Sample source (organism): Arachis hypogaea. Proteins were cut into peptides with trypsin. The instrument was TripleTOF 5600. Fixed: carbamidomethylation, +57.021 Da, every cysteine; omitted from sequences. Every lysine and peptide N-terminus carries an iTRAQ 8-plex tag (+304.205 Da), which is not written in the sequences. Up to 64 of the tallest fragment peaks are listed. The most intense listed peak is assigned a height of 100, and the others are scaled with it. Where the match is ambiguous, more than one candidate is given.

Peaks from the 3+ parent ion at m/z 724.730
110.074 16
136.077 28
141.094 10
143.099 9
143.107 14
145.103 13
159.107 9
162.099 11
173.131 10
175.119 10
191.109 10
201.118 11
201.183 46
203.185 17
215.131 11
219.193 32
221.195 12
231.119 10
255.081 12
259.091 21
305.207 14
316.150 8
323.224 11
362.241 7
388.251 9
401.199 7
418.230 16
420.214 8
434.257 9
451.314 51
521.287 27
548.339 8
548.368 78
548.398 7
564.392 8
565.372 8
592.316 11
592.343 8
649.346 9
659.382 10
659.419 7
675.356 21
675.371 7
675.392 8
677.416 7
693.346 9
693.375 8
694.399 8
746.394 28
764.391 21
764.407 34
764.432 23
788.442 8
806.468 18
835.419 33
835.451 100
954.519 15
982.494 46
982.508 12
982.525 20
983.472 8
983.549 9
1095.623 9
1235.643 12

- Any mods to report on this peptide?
  No modifications to list.

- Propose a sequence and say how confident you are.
  TDATAAFLASLEEPK
Chance of being right: 99%

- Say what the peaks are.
  835.45 b6 | 548.37 y2 | 451.31 y1 | 764.41 b5 | 746.39 b5-H2O | 521.29 b2 | 675.36 b4-H2O | 806.47 y4 | 954.52 a7 | 982.51 b7 | 1235.64 b10-H2O | 592.32 b3 | 693.38 b4 | 788.44 y4-H2O | 677.42 y3 | 401.20 int(ASLE)

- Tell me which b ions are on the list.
  b2, b3, b4, b5, b6 and b7.